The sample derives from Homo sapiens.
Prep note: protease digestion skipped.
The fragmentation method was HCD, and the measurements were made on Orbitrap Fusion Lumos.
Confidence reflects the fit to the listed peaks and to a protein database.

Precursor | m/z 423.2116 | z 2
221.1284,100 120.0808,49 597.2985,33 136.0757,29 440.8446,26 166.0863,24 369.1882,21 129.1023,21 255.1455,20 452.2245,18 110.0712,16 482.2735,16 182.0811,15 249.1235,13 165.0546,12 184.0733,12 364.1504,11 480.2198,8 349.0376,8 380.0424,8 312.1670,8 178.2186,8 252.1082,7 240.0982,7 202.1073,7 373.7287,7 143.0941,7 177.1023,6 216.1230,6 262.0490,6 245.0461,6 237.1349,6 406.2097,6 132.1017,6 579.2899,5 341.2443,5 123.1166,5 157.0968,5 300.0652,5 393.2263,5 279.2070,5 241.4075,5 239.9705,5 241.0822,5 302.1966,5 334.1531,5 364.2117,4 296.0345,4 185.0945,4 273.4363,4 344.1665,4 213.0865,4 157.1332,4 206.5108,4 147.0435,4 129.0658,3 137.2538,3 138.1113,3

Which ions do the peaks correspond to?
y2 255.15 | y3 312.17 | y4 369.19 | y5 482.27 | y6 597.30 | b2 249.12 | b3 364.15 | y2-18 237.13 | y6-18 579.29 | a2 221.13 | int GGH 252.11 | imm(H) 110.07 | imm(F) 120.08

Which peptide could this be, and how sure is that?
1. TFDLGGHV: high, 99%

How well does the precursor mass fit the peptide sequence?
By calculation the m/z is 423.2112, which means an error of +0.9 ppm.